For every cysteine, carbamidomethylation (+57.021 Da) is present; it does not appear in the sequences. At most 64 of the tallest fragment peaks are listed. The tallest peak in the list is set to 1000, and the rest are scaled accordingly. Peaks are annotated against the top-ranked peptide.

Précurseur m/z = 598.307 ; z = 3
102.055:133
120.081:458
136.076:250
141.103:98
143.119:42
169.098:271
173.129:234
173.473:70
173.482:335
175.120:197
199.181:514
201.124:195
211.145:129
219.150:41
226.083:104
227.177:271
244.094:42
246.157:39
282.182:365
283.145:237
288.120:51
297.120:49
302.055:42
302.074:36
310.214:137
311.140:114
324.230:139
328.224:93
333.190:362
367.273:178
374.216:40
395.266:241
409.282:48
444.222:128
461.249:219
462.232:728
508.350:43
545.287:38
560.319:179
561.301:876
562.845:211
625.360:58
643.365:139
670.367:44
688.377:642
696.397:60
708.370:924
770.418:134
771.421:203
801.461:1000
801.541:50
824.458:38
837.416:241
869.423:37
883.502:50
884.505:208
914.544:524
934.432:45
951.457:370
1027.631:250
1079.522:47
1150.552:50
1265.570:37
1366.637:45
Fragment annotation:
y_1 175.120
y_2 246.157
y_3 333.190
y_4 462.232
y_5 561.301
y_6 708.370
y_7 837.416
y_8 951.457
y_9 1079.522
y_10 1150.552
y_11 1265.570
y_12 1366.637
b_2 227.177
b_3 328.224
b_6 643.365
y_4-H2O 444.222
y_8-NH3 934.432
b_3-H2O 310.214
b_4-H2O 409.282
b_6-H2O 625.360
b_7-H2O 696.397
b_8-H2O 824.458
a_2 199.181
int TV-CO 173.129
int TV 201.124
int NE-H2O 226.083
int NE 244.094
int TDA 288.120
imm E 102.055
imm F 120.081
Rank 1: LLTVTDAQNEFVESAR - 0.99
Chemical formula: C77H125N21O28
Monoisotopic mass: 1791.9003 Da
Matched intensity: 51%
Bond coverage: 14 of 15
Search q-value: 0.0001
Protein's organism: Nitratidesulfovibrio vulgaris
Order taken from the database: none
Further peaks fit a co-eluting peptide: APLILQVSAGAR (2+), giving b_2 169.098, b_3 282.182, y_4 374.216, b_4 395.266, y_5 461.249, b_5 508.350, y_6 560.319, y_7 688.377, y_8 801.461, y_9 914.544, y_10 1027.631

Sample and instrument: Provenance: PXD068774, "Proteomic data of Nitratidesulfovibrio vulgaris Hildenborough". Sample from Nitratidesulfovibrio vulgaris str. Hildenborough. The study examines how the sulfonamide antibiotic sulfamethoxazole (SMX) affects the physiology and proteome of the sulfate-reducing bacterium Nitratidesulfovibrio vulgaris Hildenborough, which transforms SMX anaerobically. Triplicate cultures grown on hydrogen plus acetate with sulfate, with or without 100 µM SMX, and SMX cultures grown with lactate and sulfate were harvested in stationary phase for label-free shotgun proteomics. Recorded for this sample: strain: Hildenborough DSM 644; material: whole cell pellet; treatment: no sulfamethoxazole; dose: 0 µM; medium: hydrogen, acetate, sulfate; time: day 31, late stationary phase; extract: tryptic digest of crude extract. Digestion was done with trypsin. The instrument was Orbitrap Fusion, and the fragmentation method was HCD.